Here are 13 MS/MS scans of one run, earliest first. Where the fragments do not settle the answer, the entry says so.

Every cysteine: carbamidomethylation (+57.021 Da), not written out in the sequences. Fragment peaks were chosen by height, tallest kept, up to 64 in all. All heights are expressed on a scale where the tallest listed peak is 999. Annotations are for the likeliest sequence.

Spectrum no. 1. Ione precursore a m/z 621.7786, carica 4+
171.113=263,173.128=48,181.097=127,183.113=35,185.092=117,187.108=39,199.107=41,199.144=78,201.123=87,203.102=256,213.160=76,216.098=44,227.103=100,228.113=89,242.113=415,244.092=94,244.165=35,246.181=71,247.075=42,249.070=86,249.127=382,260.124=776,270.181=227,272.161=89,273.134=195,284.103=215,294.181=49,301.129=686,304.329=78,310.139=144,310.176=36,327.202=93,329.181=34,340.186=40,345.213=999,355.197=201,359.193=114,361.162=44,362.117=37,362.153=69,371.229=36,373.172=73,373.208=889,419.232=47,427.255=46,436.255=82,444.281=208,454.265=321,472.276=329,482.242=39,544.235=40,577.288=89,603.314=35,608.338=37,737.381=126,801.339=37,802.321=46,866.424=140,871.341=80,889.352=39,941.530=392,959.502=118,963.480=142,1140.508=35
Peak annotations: 577.288 = y5, 1140.508 = y10, 544.235 = b4, 802.321 = b6 +EE, 889.352 = b7 +S, 871.341 = b7-H2O
Candidate sequences:
  REEEEESLNEVGYDDIGGCRK - 0.40
  other - 0.60

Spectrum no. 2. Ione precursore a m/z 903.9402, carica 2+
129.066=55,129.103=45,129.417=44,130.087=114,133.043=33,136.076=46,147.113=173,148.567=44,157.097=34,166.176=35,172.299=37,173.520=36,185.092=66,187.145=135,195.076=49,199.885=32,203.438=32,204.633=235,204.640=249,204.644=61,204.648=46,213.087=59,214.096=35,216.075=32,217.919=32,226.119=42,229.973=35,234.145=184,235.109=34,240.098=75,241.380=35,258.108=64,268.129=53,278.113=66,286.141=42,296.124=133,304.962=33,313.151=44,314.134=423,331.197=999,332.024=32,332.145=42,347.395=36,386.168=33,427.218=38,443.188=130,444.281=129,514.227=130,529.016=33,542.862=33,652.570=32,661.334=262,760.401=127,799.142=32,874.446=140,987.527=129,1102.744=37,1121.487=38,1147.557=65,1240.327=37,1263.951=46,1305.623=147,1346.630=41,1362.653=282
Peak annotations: 147.113 = y1 +K, 234.145 = y2 +S, 331.197 = y3 +P, 444.281 = y4 +I, 661.334 = y6 +GC, 760.401 = y7 +V, 874.446 = y8 +N, 987.527 = y9 +L, 1147.557 = y10 +C, 1305.623 = y12 +GT, 1362.653 = y13 +G, 332.145 = b3 +ETT, 129.103 = y1-H2O, 130.087 = y1-NH3, 213.087 = b2-H2O, 314.134 = b3-H2O, 427.218 = b4-H2O, 157.097 = int. VG, 185.092 = int. PS, 133.043 = immonium C(cam)
Candidate sequences:
  ETTLGGTCLNVGCIPSK - 0.99

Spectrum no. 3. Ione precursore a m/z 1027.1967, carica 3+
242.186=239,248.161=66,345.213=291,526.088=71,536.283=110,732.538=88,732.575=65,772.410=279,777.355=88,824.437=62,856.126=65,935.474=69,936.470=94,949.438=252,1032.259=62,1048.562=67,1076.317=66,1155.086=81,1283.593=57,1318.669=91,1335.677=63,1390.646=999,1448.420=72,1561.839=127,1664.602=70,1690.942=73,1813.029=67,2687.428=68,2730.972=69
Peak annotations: 248.161 = y2 +TK, 345.213 = y3 +P, 777.355 = y7, 949.438 = y9 +TA, 1390.646 = y13, 536.283 = b5, 772.410 = b7 +HV, 935.474 = b8 +Y, 1048.562 = b9 +L, 1335.677 = b12 +EGT, 1561.839 = b14 +LL, 242.186 = int. LK
Candidate sequences:
  ALVDHHVYLEGTLLKPNMVTAGQSCPTK - 0.90

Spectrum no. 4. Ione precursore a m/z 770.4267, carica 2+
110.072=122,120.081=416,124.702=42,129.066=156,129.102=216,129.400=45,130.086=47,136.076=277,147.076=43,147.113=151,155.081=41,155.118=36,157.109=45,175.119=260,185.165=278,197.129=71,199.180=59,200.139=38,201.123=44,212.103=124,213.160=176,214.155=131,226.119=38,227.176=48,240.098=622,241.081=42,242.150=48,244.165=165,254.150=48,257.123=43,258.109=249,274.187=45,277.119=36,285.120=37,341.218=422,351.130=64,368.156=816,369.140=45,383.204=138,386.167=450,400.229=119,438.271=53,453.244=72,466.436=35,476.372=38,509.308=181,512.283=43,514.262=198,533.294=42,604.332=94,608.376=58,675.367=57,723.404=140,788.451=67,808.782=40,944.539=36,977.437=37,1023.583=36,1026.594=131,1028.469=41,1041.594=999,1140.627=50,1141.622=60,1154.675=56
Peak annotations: 147.113 = y1 +K, 533.294 = y5, 604.332 = y6 +A, 675.367 = y7 +A, 788.451 = y8 +L, 944.539 = y10 +GV, 1041.594 = y11 +P, 1154.675 = y12 +I, 258.109 = b2 +EQ, 386.167 = b3 +Q, 129.102 = y1-H2O, 130.086 = y1-NH3, 1023.583 = y11-H2O, 240.098 = b2-H2O, 241.081 = b2-NH3, 368.156 = b3-H2O, 369.140 = b3-NH3, 155.081 = int. PG, 185.165 = int. VL-CO, 213.160 = int. VL, 214.155 = int. QI-CO, 242.150 = int. QI, 254.150 = int. PGV, 257.123 = int. QQ, 341.218 = int. GVLA, 438.271 = int. PGVLA, 509.308 = int. PGVLAA
Candidate sequences:
  EQQIPGVLAAVDATK - 0.95

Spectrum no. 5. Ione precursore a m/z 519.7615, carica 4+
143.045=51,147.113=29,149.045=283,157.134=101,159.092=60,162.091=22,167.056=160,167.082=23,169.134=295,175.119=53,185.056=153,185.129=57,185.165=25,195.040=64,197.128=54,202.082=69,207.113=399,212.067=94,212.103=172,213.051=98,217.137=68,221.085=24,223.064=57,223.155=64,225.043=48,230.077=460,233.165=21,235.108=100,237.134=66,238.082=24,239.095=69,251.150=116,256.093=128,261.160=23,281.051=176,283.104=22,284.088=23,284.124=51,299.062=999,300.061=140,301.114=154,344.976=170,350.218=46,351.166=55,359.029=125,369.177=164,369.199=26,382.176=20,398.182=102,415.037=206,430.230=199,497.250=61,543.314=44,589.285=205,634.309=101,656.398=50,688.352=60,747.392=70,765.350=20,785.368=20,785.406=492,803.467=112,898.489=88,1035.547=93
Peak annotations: 175.119 = y1 +R, 369.199 = y3 +HG, 589.285 = y5 +GY, 688.352 = y6 +V, 785.406 = y7 +P, 898.489 = y8 +L, 1035.547 = y9 +H
Candidate sequences:
  NHATNVGTM[Oxidation]VHLPVGYHGR - 0.90
Probable co-eluting peptide: SFFLLPGEK, 2+, precursor 519.29. Ions: 147.113 = y1, 235.108 = b2, 382.176 = b3, 430.230 = y4, 543.314 = y5, 656.398 = y6, 803.467 = y7

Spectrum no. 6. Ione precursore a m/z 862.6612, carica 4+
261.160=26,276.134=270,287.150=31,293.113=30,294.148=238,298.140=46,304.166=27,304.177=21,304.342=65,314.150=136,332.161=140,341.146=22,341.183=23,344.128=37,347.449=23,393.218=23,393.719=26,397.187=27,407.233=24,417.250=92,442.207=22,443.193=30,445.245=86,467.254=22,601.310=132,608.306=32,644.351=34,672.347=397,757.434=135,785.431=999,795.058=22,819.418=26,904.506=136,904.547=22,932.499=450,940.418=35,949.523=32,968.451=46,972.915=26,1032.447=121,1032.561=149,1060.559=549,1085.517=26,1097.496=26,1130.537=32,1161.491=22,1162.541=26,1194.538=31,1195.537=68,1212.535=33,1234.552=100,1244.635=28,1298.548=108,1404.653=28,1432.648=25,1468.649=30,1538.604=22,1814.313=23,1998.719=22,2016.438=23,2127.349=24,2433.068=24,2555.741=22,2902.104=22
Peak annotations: 294.148 = y2 +M[Oxidation]K, 407.233 = y3 +I, 608.306 = y5 +NS, 1032.447 = y8 +TCY, 1161.491 = y9 +E, 1298.548 = y10 +H, 1468.649 = y12 +GI, 1194.538 = y21^2, 304.177 = b2 +FR, 601.310 = b5 +APE, 672.347 = b6 +A, 785.431 = b7 +L, 393.218 = b7^2, 932.499 = b8 +F, 1060.559 = b9 +Q, 1244.635 = b11 +PS, 968.451 = y8-CH4SO, 1097.496 = y9-CH4SO, 1234.552 = y10-CH4SO, 1404.653 = y12-CH4SO, 1162.541 = y21-CH4SO^2, 287.150 = b2-NH3, 644.351 = a6, 757.434 = a7, 904.506 = a8, 1032.561 = a9, 261.160 = int. LF, 276.134 = int. FQ, 298.140 = int. APE, 314.150 = int. PSF-H2O, 332.161 = int. PSF, 445.245 = int. PSFL
Candidate sequences:
  FRAPEALFQPSFLGM[Oxidation]EAAGIHETCYNSIM[Oxidation]K - 0.90

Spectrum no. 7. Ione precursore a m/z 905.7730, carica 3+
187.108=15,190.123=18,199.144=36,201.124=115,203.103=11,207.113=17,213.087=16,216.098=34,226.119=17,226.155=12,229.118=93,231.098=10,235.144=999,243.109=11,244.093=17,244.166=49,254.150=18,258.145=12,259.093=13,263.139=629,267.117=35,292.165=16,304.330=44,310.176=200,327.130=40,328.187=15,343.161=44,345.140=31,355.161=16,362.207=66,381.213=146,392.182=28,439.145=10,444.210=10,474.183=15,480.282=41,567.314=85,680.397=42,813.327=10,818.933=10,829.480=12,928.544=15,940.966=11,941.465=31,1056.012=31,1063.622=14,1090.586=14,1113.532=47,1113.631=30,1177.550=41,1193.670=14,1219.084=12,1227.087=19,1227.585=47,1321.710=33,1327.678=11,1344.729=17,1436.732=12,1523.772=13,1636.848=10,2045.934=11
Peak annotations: 310.176 = y2 +YK, 381.213 = y3 +A, 480.282 = y4 +V, 567.314 = y5 +S, 680.397 = y6 +L, 1063.622 = y9 +RNL, 1321.710 = y11 +EE, 1436.732 = y12 +D, 1523.772 = y13 +S, 1636.848 = y14 +L, 818.933 = y14^2, 940.966 = y16^2 +ED, 1056.012 = y18^2 +TE, 1177.550 = y20^2 +EN, 1227.087 = y21^2 +V, 263.139 = b2 +YV, 362.207 = b3 +V, 292.165 = y2-H2O, 235.144 = a2, 187.108 = int. SV, 199.144 = int. VV, 201.124 = int. LS, 203.103 = int. TE-CO, 213.087 = int. TE-H2O, 216.098 = int. NT, 229.118 = int. VE, 231.098 = int. TE, 244.093 = int. EN, 258.145 = int. SVA, 259.093 = int. EE, 327.130 = int. ENT-H2O, 328.187 = int. VVE, 343.161 = int. VEN, 345.140 = int. ENT, 444.210 = int. VENT, 474.183 = int. ENTE, 1227.585 = y21^2 isotope
Candidate sequences:
  YVVENTEEDLSDEERNLLSVAYK - 0.99

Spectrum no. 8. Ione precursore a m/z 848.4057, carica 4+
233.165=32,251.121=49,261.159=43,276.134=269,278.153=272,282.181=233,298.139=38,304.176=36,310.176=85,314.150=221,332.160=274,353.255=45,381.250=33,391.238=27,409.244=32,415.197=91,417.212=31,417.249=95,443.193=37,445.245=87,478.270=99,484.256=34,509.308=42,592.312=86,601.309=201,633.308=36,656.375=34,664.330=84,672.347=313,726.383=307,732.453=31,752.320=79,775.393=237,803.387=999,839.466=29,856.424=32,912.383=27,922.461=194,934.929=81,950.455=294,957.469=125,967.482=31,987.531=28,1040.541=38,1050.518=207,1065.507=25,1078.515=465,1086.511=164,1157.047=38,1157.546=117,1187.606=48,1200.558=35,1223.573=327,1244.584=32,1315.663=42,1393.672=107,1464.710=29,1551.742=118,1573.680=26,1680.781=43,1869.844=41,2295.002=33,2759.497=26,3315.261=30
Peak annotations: 278.153 = y2 +MK, 391.238 = y3 +I, 478.270 = y4 +S, 592.312 = y5 +N, 856.424 = y7 +TY, 957.469 = y8 +T, 1086.511 = y9 +E, 1223.573 = y10 +H, 1393.672 = y12 +GI, 1464.710 = y13 +A, 1551.742 = y14 +S, 1680.781 = y15 +E, 934.929 = y17^2 +GM, 1157.047 = y21^2, 304.176 = b2 +FR, 601.309 = b5 +APE, 672.347 = b6 +A, 803.387 = b7 +M, 950.455 = b8 +F, 1078.515 = b9 +Q, 1157.546 = b10-H2O, 1244.584 = b11-H2O, 775.393 = a7, 922.461 = a8, 1050.518 = a9, 233.165 = int. FL-CO, 261.159 = int. FL, 276.134 = int. FQ, 298.139 = int. APE, 314.150 = int. PSF-H2O, 332.160 = int. PSF, 445.245 = int. PSFL, 633.308 = int. PSFLGM
Candidate sequences:
  FRAPEAMFQPSFLGMESAGIHETTYNSIMK - 0.99

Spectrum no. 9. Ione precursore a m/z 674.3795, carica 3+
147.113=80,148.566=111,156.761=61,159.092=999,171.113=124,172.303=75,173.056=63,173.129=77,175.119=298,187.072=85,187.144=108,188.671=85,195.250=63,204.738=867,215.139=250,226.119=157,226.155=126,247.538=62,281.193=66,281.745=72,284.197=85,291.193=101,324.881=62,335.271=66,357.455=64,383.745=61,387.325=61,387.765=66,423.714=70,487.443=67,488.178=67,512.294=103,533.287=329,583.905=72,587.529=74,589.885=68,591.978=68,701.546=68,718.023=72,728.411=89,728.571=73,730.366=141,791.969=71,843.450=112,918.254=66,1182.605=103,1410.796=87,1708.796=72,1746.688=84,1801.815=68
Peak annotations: 175.119 = y1 +R, 512.294 = y4 +HSI, 730.366 = y6 +SM, 843.450 = y7 +L, 1182.605 = y11, 171.113 = b2 +LG, 284.197 = b3 +L
Candidate sequences:
  LGLLTLDIGGPQLSMHSIR - 0.90

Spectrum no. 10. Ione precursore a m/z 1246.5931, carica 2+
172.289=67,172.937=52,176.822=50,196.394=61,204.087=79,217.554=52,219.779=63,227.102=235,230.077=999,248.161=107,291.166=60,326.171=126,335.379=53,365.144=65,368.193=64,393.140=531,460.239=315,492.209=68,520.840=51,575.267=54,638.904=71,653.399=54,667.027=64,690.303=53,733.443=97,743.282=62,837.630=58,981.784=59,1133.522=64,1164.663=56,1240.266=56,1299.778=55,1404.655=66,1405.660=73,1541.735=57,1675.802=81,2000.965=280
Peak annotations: 248.161 = y2 +TK, 460.239 = y4 +PD, 575.267 = y5 +D, 1404.655 = y12, 1675.802 = y15 +SAI, 2000.965 = y18 +PEV, 230.077 = b2 +DN, 393.140 = b3 +Y, 492.209 = b4 +V, 365.144 = a3, 227.102 = int. PE, 326.171 = int. VPE, 1405.660 = y12 isotope
Candidate sequences:
  DNYVPEVSAIELDMIEVDPDTK - 0.90

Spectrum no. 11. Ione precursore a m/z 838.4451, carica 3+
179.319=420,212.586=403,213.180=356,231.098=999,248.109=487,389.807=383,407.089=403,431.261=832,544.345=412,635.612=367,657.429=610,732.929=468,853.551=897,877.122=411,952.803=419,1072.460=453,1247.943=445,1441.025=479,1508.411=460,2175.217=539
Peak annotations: 431.261 = y4, 544.345 = y5 +L, 657.429 = y6 +L, 853.551 = y8 +PV, 231.098 = b2 +TE
Candidate sequences:
  TELESLLADEQLASCPVLLLGNK - 0.60
  other - 0.40

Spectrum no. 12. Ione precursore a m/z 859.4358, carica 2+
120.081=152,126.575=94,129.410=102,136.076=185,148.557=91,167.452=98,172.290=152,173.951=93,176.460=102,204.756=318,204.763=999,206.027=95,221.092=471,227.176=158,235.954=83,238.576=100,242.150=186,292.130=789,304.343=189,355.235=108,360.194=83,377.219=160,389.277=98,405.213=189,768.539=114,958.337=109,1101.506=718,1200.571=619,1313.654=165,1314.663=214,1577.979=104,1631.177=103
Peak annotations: 1101.506 = y9, 1200.571 = y10 +V, 1313.654 = y11 +L, 221.092 = b2 +YG, 292.130 = b3 +A, 405.213 = b4 +L, 377.219 = a4, 227.176 = int. LL, 242.150 = int. GAL, 355.235 = int. GALL, 120.081 = immonium F, 136.076 = immonium Y, 1314.663 = y11 isotope
Candidate sequences:
  YGALLVFDEVMTGFR - 0.90

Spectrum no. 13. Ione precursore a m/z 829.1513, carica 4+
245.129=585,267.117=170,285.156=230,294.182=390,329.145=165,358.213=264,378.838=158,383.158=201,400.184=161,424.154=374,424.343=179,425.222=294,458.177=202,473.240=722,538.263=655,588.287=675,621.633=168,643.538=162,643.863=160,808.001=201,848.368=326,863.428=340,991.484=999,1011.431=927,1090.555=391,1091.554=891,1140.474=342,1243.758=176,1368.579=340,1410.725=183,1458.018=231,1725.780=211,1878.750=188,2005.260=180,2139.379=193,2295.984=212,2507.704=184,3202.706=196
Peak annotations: 294.182 = y2 +FK, 425.222 = y3 +M, 588.287 = y4 +Y, 848.368 = y6 +ME, 1011.431 = y7 +Y, 1140.474 = y8 +E, 1368.579 = y10 +DL, 1725.780 = y13 +PFI, 538.263 = b5, 863.428 = b8 +PEV, 991.484 = b9 +Q, 1090.555 = b10 +V, 245.129 = int. PF, 285.156 = int. AVN, 329.145 = int. VND, 358.213 = int. PFI, 400.184 = int. AVND, 424.154 = int. EYM, 473.240 = int. DPFI
Candidate sequences:
  ASLEHPEVQVVAVNDPFIDLEYMEYMFK - 0.90

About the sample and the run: The peptides come from proteins digested with trypsin. Instrument = Q Exactive.